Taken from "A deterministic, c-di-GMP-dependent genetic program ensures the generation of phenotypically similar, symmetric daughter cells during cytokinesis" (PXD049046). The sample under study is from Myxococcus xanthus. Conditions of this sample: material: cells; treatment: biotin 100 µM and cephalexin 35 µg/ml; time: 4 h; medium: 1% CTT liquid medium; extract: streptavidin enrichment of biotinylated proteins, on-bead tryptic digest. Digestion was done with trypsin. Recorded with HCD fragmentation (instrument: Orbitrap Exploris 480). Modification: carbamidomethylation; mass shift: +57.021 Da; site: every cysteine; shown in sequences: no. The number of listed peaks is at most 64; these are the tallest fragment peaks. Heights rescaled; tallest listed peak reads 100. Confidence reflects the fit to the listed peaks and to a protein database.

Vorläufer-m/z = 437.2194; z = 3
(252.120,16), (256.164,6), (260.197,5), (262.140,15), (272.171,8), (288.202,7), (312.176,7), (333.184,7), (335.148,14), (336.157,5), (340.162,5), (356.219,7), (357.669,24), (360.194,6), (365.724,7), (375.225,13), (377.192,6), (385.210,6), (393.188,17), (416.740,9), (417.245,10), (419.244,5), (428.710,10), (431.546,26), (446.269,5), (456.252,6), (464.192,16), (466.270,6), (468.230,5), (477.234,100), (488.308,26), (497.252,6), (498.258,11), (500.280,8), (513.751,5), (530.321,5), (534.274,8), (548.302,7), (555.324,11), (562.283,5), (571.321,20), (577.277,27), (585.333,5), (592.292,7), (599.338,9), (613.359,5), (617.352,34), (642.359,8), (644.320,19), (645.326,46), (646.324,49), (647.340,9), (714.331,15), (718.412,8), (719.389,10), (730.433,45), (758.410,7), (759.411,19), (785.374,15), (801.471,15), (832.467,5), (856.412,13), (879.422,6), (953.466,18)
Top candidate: WGIPAAHIECR
Certainty: confident, 99%
Calculated monoisotopic mass: 1308.6397 Da; Matched intensity: 35%; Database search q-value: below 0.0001; Residues the ladder does not order: G2-I3, C10-R11
Labelled peaks: 335.148 is y2 | 464.192 is y3 | 577.277 is y4 | 714.331 is y5 | 357.669 is y5++ | 785.374 is y6 | 393.188 is y6++ | 856.412 is y7 | 428.710 is y7++ | 953.466 is y8 | 477.234 is y8++ | 562.283 is y10++ | 468.230 is y8-H2O++ | 431.546 is precursor-NH3+++ | 377.192 is int(PAAH)